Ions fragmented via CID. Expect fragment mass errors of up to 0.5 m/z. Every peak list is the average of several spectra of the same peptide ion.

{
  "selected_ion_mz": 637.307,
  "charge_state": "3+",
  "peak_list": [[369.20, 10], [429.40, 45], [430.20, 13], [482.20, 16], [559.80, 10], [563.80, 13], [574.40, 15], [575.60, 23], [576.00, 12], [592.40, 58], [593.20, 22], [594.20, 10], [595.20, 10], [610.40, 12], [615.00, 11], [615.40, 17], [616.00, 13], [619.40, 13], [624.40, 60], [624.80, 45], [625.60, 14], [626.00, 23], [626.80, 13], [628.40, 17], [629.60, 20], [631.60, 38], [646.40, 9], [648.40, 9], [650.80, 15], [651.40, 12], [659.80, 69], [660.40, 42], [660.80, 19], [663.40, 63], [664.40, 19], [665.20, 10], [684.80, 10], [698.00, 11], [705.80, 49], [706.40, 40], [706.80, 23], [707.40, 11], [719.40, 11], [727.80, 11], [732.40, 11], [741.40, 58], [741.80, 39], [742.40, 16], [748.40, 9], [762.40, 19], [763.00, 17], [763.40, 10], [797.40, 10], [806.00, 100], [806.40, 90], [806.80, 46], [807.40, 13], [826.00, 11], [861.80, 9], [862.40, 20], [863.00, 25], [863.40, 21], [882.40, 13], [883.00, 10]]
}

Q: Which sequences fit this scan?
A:
* DAISIFHYGGGEAYPANK, very strong

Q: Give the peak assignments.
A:
mz,ion
429.40,y4
592.40,y5
663.40,y6
563.80,y11^2
705.80,y13^2
762.40,y14^2
806.00,y15^2
862.40,y16^2
559.80,b11^2
624.40,b12^2
659.80,b13^2
741.40,b14^2
882.40,b17^2
369.20,b4-H2O
482.20,y10^2 or b5-H2O
631.60,precursor-H2O^3
430.20,y4+i
664.40,y6+i